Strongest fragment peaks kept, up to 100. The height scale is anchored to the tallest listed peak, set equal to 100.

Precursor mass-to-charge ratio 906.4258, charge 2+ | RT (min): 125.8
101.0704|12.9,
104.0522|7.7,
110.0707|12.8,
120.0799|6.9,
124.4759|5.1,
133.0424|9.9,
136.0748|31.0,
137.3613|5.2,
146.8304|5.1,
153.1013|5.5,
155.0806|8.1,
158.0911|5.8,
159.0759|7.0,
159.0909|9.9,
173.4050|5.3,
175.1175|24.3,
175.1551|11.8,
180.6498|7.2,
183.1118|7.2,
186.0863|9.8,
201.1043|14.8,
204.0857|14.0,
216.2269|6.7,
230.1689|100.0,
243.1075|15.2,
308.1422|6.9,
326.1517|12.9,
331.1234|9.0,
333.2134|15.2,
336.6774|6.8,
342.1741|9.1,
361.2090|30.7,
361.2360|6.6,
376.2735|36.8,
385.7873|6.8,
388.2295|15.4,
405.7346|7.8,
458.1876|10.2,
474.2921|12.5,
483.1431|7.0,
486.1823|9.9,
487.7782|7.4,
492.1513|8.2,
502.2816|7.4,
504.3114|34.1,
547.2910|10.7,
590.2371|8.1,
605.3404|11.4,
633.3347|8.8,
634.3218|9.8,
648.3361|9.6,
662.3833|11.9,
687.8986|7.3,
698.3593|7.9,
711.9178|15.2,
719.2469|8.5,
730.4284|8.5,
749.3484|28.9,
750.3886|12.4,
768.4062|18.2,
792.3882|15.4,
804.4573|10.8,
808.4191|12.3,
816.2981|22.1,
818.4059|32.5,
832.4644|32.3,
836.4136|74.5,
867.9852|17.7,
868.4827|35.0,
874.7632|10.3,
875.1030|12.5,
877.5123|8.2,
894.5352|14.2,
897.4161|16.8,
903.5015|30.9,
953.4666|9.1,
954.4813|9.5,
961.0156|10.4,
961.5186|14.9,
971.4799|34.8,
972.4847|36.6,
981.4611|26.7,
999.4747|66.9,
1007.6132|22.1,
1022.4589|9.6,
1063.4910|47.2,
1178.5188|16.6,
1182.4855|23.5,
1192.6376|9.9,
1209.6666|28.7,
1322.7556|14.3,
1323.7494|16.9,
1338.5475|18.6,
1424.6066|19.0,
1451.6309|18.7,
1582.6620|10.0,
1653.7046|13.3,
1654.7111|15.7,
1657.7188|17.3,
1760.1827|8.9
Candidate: (tmt)-MLC(cam)DSWC(cam)IEAAAR
Certainty: very strong
Close rivals: none
Mods: a TMT 6/10/11-plex tag on the N-terminus, carbamidomethylation on C3 and carbamidomethylation on C7
Elemental formula: C73[13C]4H123N20[15N]O23S3
Mass error: +0.2 ppm
Intensity explained: 27%
Bond coverage: 8 of 12
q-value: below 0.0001
Protein's organism: Felis catus
Neutral mass: 1810.837 Da
Order not fixed by the main ion series: S5-W6, I8-E9
Annotation: 230.1689 (cleaved tag), 1063.4910 (y9), 361.2090 (b1), 749.3484 (b4), 175.1175 (y1), 1182.4855 (b7), 1424.6066 (b9), 1451.6309 (y12), 1338.5475 (y11), 897.4161 (prec-H2O++), 1178.5188 (y10), 388.2295 (y4), 333.2134 (a1), 474.2921 (b2), 159.0909 (immonium W), 133.0424 (immonium C(cam)), 634.3218 (b3), 1022.4589 (b6), 104.0522 (immonium M), 158.0911 (y1-NH3)

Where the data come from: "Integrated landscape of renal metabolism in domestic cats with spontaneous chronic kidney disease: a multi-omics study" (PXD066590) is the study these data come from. Material from Felis catus was analysed. Experimental condition: material: kidney cortex. Proteins were subjected to digestion with trypsin. Data acquired on Orbitrap Fusion Lumos.